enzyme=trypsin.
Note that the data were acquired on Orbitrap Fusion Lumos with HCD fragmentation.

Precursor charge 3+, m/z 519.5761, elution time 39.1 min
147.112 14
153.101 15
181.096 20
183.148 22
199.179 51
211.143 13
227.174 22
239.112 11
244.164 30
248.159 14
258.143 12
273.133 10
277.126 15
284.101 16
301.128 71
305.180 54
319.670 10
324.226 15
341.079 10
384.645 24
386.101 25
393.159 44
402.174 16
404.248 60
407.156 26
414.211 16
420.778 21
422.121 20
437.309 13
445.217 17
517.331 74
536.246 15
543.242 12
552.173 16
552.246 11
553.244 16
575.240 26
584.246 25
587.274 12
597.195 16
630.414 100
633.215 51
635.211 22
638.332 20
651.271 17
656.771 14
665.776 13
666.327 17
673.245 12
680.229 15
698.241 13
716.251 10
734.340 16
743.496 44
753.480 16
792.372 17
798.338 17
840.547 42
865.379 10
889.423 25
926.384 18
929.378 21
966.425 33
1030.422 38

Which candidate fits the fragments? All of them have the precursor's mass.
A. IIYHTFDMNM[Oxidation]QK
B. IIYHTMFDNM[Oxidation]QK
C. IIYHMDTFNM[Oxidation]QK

Which one? B, IIYHTMFDNM[Oxidation]QK.

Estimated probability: 99%
Peak assignments:
* 199.18 = a(2)
* 1030.42 = y(8)
* 966.43 = y(8)-CH4SO
* 575.24 = y(9)-H2O++
* 584.25 = y(9)++
* 227.17 = b(2)
* 929.38 = y(7)
* 798.34 = y(6)
* 651.27 = y(5)
* 734.34 = y(6)-CH4SO
* 536.25 = y(4)
* 656.77 = y(10)-H2O++
* 147.11 = y(1)
* 665.78 = y(10)++
* 587.27 = y(5)-CH4SO
* 258.14 = y(2)-NH3
* 552.25 = y(9)-CH4SO++
* 865.38 = y(7)-CH4SO